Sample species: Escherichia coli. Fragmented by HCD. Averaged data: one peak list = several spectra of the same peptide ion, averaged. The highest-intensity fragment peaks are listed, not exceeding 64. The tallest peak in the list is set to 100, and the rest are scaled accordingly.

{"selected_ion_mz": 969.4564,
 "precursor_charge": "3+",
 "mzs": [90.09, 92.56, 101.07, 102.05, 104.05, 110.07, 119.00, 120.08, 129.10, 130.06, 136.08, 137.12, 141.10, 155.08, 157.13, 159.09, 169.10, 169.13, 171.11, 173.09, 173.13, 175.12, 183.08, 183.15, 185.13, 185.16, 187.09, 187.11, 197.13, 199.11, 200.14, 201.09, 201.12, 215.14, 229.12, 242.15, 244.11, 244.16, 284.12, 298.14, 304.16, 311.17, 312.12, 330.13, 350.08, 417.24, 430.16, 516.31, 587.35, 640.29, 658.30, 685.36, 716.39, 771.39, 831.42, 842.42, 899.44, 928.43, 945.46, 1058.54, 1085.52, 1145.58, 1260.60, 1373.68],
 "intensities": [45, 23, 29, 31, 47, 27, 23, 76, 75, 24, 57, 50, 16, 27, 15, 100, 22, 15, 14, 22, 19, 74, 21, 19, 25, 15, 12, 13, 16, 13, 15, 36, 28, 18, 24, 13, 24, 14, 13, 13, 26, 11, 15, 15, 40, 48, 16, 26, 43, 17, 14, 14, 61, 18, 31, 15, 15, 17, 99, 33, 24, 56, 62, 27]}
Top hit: EAEAKELAGWMCDVLDSINDEAVIER
Reliability: 0.99
Also possible: none
Modified residues: none
Bonds covered: 19 of 25
Protein match: Serine hydroxymethyltransferase (glyA, P0A825)
Annotation:
a1	102.05
Imm-M	104.05
LA-CO internal	157.13
Imm-W	159.09
AV internal	171.11
a2	173.09
SI-CO internal	173.13
y1	175.12
b2-H2O	183.08
LA internal	185.13
AK internal	200.14
b2	201.09
SI internal	201.12
LD internal	229.12
LAG internal	242.15
GW internal	244.11
y2	304.16
b3-H2O	312.12
b3	330.13
MCD internal	350.08
y3	417.24
NDEA internal	430.16
y4	516.31
y5	587.35
b6-H2O	640.29
b6	658.30
y6	716.39
b7	771.39
y7	831.42
b8	842.42
b9	899.44
y8-NH3	928.43
y8	945.46
y9	1058.54
b10	1085.52
y10	1145.58
y11	1260.60
y12	1373.68